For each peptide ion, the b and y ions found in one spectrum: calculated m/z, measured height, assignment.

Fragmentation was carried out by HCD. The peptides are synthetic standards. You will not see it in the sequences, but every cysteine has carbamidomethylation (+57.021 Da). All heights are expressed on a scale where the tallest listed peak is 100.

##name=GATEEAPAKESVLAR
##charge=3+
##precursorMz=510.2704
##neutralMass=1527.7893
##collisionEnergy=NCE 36
129.066 (rel. int. 16)[b2]  175.119 (rel. int. 20)[y1]  230.114 (rel. int. 9)[b3]  246.156 (rel. int. 12)[y2]
359.240 (rel. int. 26)[y3]  401.743 (rel. int. 22)[y7^2+]  437.261 (rel. int. 10)[y8^2+]  458.309 (rel. int. 15)[y4]
485.788 (rel. int. 100)[y9^2+]  521.306 (rel. int. 38)[y10^2+]  545.341 (rel. int. 69)[y5]  585.828 (rel. int. 15)[y11^2+]
650.349 (rel. int. 16)[y12^2+]  674.383 (rel. int. 85)[y6]  700.873 (rel. int. 11)[y13^2+]  802.478 (rel. int. 37)[y7]
873.515 (rel. int. 35)[y8]  970.568 (rel. int. 64)[y9]  1041.605 (rel. int. 9)[y10]  1170.648 (rel. int. 5)[y11]
$$$$

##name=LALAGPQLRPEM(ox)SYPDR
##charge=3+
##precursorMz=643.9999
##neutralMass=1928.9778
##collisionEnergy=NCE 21
175.119 (rel. int. 2)[y1]  185.128 (rel. int. 24)[b2]  298.213 (rel. int. 20)[b3]  369.250 (rel. int. 14)[b4]
387.199 (rel. int. 1)[y3]  426.271 (rel. int. 8)[b5]  460.787 (rel. int. 1)[b9^2+]  505.716 (rel. int. 1)[y8^2+]
583.767 (rel. int. 5)[y9^2+]  637.294 (rel. int. 1)[y5]  640.309 (rel. int. 3)[y10^2+]  647.353 (rel. int. 1)[b12^2+]
651.382 (rel. int. 1)[b7]  704.338 (rel. int. 1)[y11^2+]  752.864 (rel. int. 50)[y12^2+]  764.466 (rel. int. 1)[b8]
772.401 (rel. int. 1)[b14^2+]  781.375 (rel. int. 100)[y13^2+]  784.329 (rel. int. 1)[y6]  816.894 (rel. int. 75)[y14^2+]
873.436 (rel. int. 44)[y15^2+]  878.440 (rel. int. 1)[b16^2+]  908.954 (rel. int. 12)[y16^2+]  920.568 (rel. int. 1)[b9]
1010.425 (rel. int. 1)[y8]
$$$$

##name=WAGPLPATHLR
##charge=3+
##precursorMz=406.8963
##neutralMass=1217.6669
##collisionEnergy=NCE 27
175.119 (rel. int. 5)[y1]  213.135 (rel. int. 2)[y3^2+]  258.124 (rel. int. 7)[b2]  263.658 (rel. int. 3)[y4^2+]
288.203 (rel. int. 4)[y2]  299.177 (rel. int. 1)[y5^2+]  315.145 (rel. int. 2)[b3]  347.703 (rel. int. 53)[y6^2+]
404.245 (rel. int. 3)[y7^2+]  412.198 (rel. int. 1)[b4]  425.262 (rel. int. 8)[y3]  452.772 (rel. int. 5)[y8^2+]
481.283 (rel. int. 8)[y9^2+]  516.801 (rel. int. 5)[y10^2+]  525.282 (rel. int. 3)[b5]  526.310 (rel. int. 16)[y4]
597.347 (rel. int. 16)[y5]  693.372 (rel. int. 1)[b7]  694.399 (rel. int. 100)[y6]  807.484 (rel. int. 6)[y7]
904.536 (rel. int. 1)[y8]
$$$$

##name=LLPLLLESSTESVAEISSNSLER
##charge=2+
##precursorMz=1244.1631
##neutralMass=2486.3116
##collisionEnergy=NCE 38
175.119 (rel. int. 30)[y1]  227.175 (rel. int. 21)[b2]  324.228 (rel. int. 100)[b3]  437.312 (rel. int. 39)[b4]
504.278 (rel. int. 9)[y4]  550.396 (rel. int. 18)[b5]  705.353 (rel. int. 7)[y6]  792.385 (rel. int. 30)[y7]
905.469 (rel. int. 24)[y8]  1034.511 (rel. int. 15)[y9]  1105.548 (rel. int. 29)[y10]  1291.649 (rel. int. 31)[y12]
1420.691 (rel. int. 14)[y13]  1521.739 (rel. int. 13)[y14]  1608.771 (rel. int. 15)[y15]  1695.803 (rel. int. 16)[y16]
1824.846 (rel. int. 13)[y17]  1937.930 (rel. int. 12)[y18]
$$$$

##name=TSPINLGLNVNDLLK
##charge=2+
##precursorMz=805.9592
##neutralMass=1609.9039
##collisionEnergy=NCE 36
147.113 (rel. int. 36)[y1]  189.087 (rel. int. 11)[b2]  260.197 (rel. int. 39)[y2]  286.140 (rel. int. 26)[b3]
373.281 (rel. int. 32)[y3]  399.224 (rel. int. 8)[b4]  488.308 (rel. int. 17)[y4]  513.267 (rel. int. 12)[b5]
602.351 (rel. int. 39)[y5]  626.351 (rel. int. 9)[b6]  701.419 (rel. int. 28)[y6]  815.462 (rel. int. 44)[y7]
928.546 (rel. int. 21)[y8]  985.568 (rel. int. 100)[y9]  1098.652 (rel. int. 39)[y10]  1212.695 (rel. int. 47)[y11]
1422.832 (rel. int. 9)[y13]
$$$$

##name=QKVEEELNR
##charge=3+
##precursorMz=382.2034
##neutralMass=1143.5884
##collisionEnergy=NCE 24
175.119 (rel. int. 14)[y1]  201.627 (rel. int. 9)[y3^2+]  243.140 (rel. int. 1)[b4^2+]  266.148 (rel. int. 1)[y4^2+]
289.162 (rel. int. 75)[y2]  307.661 (rel. int. 2)[b5^2+]  356.229 (rel. int. 2)[b3]  372.182 (rel. int. 2)[b6^2+]
395.190 (rel. int. 3)[y6^2+]  402.246 (rel. int. 100)[y3]  444.725 (rel. int. 1)[y7^2+]  485.272 (rel. int. 3)[b4]
508.772 (rel. int. 11)[y8^2+]  531.289 (rel. int. 49)[y4]  614.314 (rel. int. 3)[b5]  660.331 (rel. int. 22)[y5]
743.357 (rel. int. 4)[b6]  789.374 (rel. int. 19)[y6]  888.442 (rel. int. 11)[y7]
$$$$

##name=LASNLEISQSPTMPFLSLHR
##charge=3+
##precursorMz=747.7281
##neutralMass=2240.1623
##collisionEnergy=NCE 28
175.119 (rel. int. 16)[y1]  185.128 (rel. int. 31)[b2]  272.160 (rel. int. 8)[b3]  386.203 (rel. int. 12)[b4]
435.253 (rel. int. 48)[y7^2+]  512.294 (rel. int. 15)[y4]  599.824 (rel. int. 24)[y10^2+]  625.378 (rel. int. 9)[y5]
628.330 (rel. int. 13)[b6]  643.340 (rel. int. 29)[y11^2+]  750.885 (rel. int. 28)[y13^2+]  772.446 (rel. int. 12)[y6]
807.427 (rel. int. 29)[y14^2+]  869.499 (rel. int. 100)[y7]  871.948 (rel. int. 44)[y15^2+]  928.490 (rel. int. 18)[y16^2+]
956.505 (rel. int. 11)[b9]  1000.540 (rel. int. 17)[y8]  1029.028 (rel. int. 21)[y18^2+]  1064.546 (rel. int. 13)[y19^2+]
1198.640 (rel. int. 34)[y10]  1285.672 (rel. int. 12)[y11]
$$$$

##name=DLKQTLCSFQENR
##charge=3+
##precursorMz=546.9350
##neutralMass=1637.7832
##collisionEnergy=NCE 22
175.119 (rel. int. 32)[y1]  229.118 (rel. int. 78)[b2]  347.169 (rel. int. 19)[y5^2+]  350.205 (rel. int. 17)[b6^2+]
390.685 (rel. int. 21)[y6^2+]  418.204 (rel. int. 49)[y3]  430.221 (rel. int. 23)[b7^2+]  470.701 (rel. int. 57)[y7^2+]
586.320 (rel. int. 66)[b5]  693.331 (rel. int. 48)[y5]  699.404 (rel. int. 56)[b6]  705.843 (rel. int. 56)[y11^2+]
780.363 (rel. int. 100)[y6]  940.394 (rel. int. 39)[y7]  946.466 (rel. int. 16)[b8]
$$$$

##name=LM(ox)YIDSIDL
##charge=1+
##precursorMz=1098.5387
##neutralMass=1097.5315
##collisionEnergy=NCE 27
247.129 (rel. int. 2)[y2]  261.127 (rel. int. 64)[b2]  424.190 (rel. int. 100)[b3]  537.274 (rel. int. 28)[b4]
562.272 (rel. int. 2)[y5]  652.301 (rel. int. 30)[b5]  739.333 (rel. int. 27)[b6]  838.419 (rel. int. 5)[y7]
852.417 (rel. int. 10)[b7]  967.444 (rel. int. 8)[b8]
$$$$

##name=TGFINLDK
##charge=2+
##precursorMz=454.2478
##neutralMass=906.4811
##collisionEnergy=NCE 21
147.113 (rel. int. 18)[y1]  159.076 (rel. int. 66)[b2]  262.140 (rel. int. 12)[y2]  306.145 (rel. int. 47)[b3]
375.213 (rel. int. 47)[y6^2+]  403.724 (rel. int. 6)[y7^2+]  419.229 (rel. int. 10)[b4]  489.267 (rel. int. 53)[y4]
602.351 (rel. int. 99)[y5]  646.356 (rel. int. 5)[b6]  749.419 (rel. int. 100)[y6]  761.383 (rel. int. 9)[b7]
806.441 (rel. int. 60)[y7]
$$$$

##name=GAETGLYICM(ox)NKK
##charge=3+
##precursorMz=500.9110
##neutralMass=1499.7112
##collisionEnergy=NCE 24
129.066 (rel. int. 33)[b2]  147.113 (rel. int. 9)[y1]  258.108 (rel. int. 8)[b3]  359.156 (rel. int. 2)[b4]
405.204 (rel. int. 6)[y6^2+]  486.736 (rel. int. 25)[y7^2+]  536.286 (rel. int. 2)[y4]  543.278 (rel. int. 5)[y8^2+]
571.788 (rel. int. 47)[y9^2+]  622.312 (rel. int. 88)[y10^2+]  686.834 (rel. int. 100)[y11^2+]  696.317 (rel. int. 10)[y5]
809.401 (rel. int. 8)[y6]  972.464 (rel. int. 9)[y7]
$$$$

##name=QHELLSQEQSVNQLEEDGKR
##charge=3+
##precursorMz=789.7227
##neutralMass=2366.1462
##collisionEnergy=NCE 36
175.119 (rel. int. 40)[y1]  198.087 (rel. int. 16)[b3^2+]  266.125 (rel. int. 17)[b2]  303.214 (rel. int. 4)[y2]
311.171 (rel. int. 7)[b5^2+]  360.235 (rel. int. 100)[y3]  395.167 (rel. int. 25)[b3]  475.262 (rel. int. 23)[y4]
483.238 (rel. int. 6)[b8^2+]  508.251 (rel. int. 20)[b4]  544.770 (rel. int. 8)[y9^2+]  547.267 (rel. int. 3)[b9^2+]
604.305 (rel. int. 76)[y5]  621.336 (rel. int. 25)[b5]  708.367 (rel. int. 11)[b6]  733.348 (rel. int. 75)[y6]
836.426 (rel. int. 8)[b7]  846.432 (rel. int. 71)[y7]  965.469 (rel. int. 14)[b8]  974.490 (rel. int. 24)[y8]
1088.533 (rel. int. 90)[y9]  1093.527 (rel. int. 5)[b9]  1180.559 (rel. int. 4)[b10]  1187.601 (rel. int. 22)[y10]
1274.634 (rel. int. 32)[y11]  1402.692 (rel. int. 7)[y12]  1531.735 (rel. int. 7)[y13]
$$$$

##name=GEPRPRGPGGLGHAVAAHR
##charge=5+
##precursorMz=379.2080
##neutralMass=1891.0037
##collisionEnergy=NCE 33
156.593 (rel. int. 16)[y2^2+]  175.119 (rel. int. 51)[y1]  187.071 (rel. int. 9)[b2]  192.111 (rel. int. 6)[y3^2+]
227.630 (rel. int. 9)[y4^2+]  254.477 (rel. int. 20)[y7^3+]  273.484 (rel. int. 4)[y8^3+]  277.164 (rel. int. 7)[y5^2+]
311.179 (rel. int. 2)[y9^3+]  312.178 (rel. int. 35)[y2]  312.682 (rel. int. 6)[y6^2+]  347.193 (rel. int. 4)[b6^2+]
375.704 (rel. int. 4)[b7^2+]  381.212 (rel. int. 12)[y7^2+]  383.215 (rel. int. 38)[y3]  409.723 (rel. int. 11)[y8^2+]
423.558 (rel. int. 49)[b13^3+]  424.230 (rel. int. 8)[b8^2+]  440.225 (rel. int. 2)[b4]  447.237 (rel. int. 15)[b14^3+]
452.741 (rel. int. 5)[b9^2+]  454.252 (rel. int. 100)[y4]  480.260 (rel. int. 3)[b15^3+]  481.252 (rel. int. 50)[b10^2+]
484.936 (rel. int. 6)[y15^3+]  494.775 (rel. int. 3)[y10^2+]  523.286 (rel. int. 6)[y11^2+]  537.794 (rel. int. 15)[b11^2+]
553.320 (rel. int. 49)[y5]  566.305 (rel. int. 99)[b12^2+]  624.358 (rel. int. 41)[y6]  634.834 (rel. int. 26)[b13^2+]
670.353 (rel. int. 10)[b14^2+]
$$$$